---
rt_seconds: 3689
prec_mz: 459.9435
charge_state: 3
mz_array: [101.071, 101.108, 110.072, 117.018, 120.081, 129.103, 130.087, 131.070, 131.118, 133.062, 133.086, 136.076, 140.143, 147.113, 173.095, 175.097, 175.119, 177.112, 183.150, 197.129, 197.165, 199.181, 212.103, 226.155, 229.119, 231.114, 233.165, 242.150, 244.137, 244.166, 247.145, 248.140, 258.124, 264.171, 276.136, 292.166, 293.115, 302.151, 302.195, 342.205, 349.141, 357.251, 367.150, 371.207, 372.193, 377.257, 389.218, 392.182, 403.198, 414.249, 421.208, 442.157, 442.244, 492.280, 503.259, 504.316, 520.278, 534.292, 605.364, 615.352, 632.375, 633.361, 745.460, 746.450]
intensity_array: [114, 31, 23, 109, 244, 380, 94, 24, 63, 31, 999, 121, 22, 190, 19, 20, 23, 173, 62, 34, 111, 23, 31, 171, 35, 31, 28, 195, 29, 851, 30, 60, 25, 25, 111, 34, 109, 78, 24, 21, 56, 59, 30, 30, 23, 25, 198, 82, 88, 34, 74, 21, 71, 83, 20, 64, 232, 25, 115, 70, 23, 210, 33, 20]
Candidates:
- KYEVILQFIPK - confident, 99%
Mods: none
Molecular formula: C68H108N14O16
Precursor error: +1.4 ppm
Bond coverage: 9 of 10
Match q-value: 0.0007
Neutral mass: 1376.809 Da
Order taken from the database: K1-Y2
Labelled peaks: 101.07 (immonium Q); 101.11 (a1); 120.08 (immonium F); 129.10 (y1-H2O); 130.09 (y1-NH3); 136.08 (immonium Y); 147.11 (y1); 226.16 (y2-H2O); 244.17 (y2); 264.17 (a2); 292.17 (b2); 342.21 (internal EVI); 357.25 (y3); 389.22 (internal LQF); 392.18 (internal YEV); 403.20 (b3-H2O); 421.21 (b3); 492.28 (a4); 504.32 (y4); 520.28 (b4); 605.36 (a5); 615.35 (b5-H2O); 632.38 (y5); 633.36 (b5); 745.46 (y6); 746.45 (b6)

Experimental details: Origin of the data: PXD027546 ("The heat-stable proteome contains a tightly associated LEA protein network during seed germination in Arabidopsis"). Material from Arabidopsis thaliana was analysed. Experimental condition: strain: Col-0; genotype: wild type; extract: heat-stable protein fraction. Digestion of the proteins employed trypsin. Fragmentation was carried out by HCD, with Q Exactive HF as the instrument.